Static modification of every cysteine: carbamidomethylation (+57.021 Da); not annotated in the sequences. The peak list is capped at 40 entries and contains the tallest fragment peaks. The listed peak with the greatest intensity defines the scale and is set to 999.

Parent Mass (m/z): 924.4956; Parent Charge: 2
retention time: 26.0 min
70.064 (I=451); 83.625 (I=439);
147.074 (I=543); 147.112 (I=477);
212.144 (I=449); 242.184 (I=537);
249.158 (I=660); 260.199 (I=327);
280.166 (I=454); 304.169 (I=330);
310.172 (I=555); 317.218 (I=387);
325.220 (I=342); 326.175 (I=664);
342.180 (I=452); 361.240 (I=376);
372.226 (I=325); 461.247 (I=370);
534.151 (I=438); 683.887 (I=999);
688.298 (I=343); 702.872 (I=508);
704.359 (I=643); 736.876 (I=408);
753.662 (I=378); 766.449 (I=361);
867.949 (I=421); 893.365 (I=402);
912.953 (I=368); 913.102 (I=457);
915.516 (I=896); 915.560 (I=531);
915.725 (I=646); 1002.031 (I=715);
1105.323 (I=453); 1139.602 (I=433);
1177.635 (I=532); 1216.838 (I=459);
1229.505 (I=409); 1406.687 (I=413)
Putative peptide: no peptide assigned
Precursor neutral mass: 1846.977 Da

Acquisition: Protein cleavage by trypsin. Fragmentation technique: CID.